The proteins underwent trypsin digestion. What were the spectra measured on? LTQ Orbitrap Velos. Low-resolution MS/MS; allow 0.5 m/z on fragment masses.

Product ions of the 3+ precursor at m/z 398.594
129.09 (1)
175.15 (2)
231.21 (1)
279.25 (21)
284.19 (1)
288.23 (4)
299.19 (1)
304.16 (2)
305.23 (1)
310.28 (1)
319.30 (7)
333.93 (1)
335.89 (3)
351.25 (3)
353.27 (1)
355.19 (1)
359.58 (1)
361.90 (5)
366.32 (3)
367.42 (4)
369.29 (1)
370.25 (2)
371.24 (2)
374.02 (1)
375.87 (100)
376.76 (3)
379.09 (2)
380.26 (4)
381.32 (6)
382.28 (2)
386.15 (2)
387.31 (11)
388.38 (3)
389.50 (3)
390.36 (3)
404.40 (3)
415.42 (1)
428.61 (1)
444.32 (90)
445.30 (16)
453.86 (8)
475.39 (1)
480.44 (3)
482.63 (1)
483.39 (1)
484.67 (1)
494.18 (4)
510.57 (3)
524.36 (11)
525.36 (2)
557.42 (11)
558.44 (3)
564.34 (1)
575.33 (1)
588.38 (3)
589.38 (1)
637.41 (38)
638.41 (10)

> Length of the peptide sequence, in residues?
Peptide length = 11 residues.

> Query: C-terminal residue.
R, arginine.

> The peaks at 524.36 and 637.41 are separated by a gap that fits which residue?
Delta = 113.05; match: leucine or isoleucine (L/I) (residue mass 113.08).

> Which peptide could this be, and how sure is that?
KNPLAILGVLR
Assignment confidence: 99%

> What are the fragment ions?
175.15	y_1
288.23	y_2
387.31	y_3
444.32	y_4
557.42	y_5
279.25	y_5++
335.89	y_6++
371.24	y_7++
524.36	b_5
637.41	b_6
319.30	b_6++
375.87	b_7++
404.40	b_8++
453.86	b_9++
388.38	y_3 isotope
445.30	y_4 isotope
525.36	b_5 isotope
558.44	y_5 isotope
638.41	b_6 isotope

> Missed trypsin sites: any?
No cut occurred after K1, so the count is 1.

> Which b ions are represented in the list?
b5, b6, b7, b8 and b9.